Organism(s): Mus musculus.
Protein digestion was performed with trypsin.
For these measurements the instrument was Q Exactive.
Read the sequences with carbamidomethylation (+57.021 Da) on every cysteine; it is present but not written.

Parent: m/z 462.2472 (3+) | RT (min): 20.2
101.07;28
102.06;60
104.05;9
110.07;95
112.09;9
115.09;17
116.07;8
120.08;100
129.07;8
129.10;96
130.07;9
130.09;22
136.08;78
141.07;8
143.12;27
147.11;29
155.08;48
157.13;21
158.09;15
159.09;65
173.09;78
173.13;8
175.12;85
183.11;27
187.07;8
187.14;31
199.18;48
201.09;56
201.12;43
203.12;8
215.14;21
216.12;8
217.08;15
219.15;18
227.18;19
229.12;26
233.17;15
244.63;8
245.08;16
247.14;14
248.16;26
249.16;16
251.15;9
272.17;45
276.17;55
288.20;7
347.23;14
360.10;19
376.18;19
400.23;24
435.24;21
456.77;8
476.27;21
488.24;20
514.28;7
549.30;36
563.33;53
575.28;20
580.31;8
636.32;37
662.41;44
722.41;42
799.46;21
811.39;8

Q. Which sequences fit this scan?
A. LDEDLHVKYPR, secure

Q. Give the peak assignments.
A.
175.12 → y1
272.17 → y2
435.24 → y3
563.33 → y4
799.46 → y6
400.23 → y6++
456.77 → y7++
636.32 → y10++
229.12 → b2
158.09 → y1-NH3
201.12 → a2
360.10 → internal DED
102.06 → imm(E)
110.07 → imm(H)
112.09 → imm(R-NH3)
136.08 → imm(Y)

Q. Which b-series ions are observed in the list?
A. b2.

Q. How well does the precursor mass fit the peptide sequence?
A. m/z (calc) = 462.2455; error = +3.7 ppm.